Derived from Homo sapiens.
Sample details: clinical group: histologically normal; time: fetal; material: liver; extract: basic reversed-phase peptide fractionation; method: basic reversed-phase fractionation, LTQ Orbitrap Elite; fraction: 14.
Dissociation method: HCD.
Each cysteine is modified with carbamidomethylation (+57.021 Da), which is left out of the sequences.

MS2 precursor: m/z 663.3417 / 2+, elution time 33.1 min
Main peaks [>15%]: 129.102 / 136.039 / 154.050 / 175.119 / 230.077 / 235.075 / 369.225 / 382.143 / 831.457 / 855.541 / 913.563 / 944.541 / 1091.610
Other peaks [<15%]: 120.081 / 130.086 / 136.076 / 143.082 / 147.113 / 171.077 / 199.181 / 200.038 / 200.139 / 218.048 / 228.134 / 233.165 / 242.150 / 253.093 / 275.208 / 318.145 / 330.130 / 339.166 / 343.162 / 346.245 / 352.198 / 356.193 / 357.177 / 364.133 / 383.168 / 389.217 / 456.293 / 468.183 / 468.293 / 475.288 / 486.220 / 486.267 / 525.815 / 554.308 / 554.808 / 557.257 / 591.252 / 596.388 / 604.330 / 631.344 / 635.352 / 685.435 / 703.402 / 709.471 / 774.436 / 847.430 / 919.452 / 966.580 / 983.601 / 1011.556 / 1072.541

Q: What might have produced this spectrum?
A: SM(+15.99)FLGAVEEAKK, 99%

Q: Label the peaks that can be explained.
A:
* 235.08 = b_2
* 831.46 = y_8
* 382.14 = b_3
* 1091.61 = y_10
* 944.54 = y_9
* 129.10 = y_1-H2O
* 346.25 = y_3
* 604.33 = y_5
* 171.08 = b_2-CH4SO
* 703.40 = y_6
* 318.15 = b_3-CH4SO
* 147.11 = y_1
* 475.29 = y_4
* 774.44 = y_7
* 120.08 = imm F
* 275.21 = y_2
* 200.14 = internal-AK
* 242.15 = internal-LGA
* 631.34 = precursor-CH4SO(2+)
* 130.09 = y_1-NH3
* 330.13 = internal-EEA
* 364.13 = b_3-H2O
* 389.22 = internal-FLGA
* 357.18 = internal-GAVE
* 228.13 = internal-GAV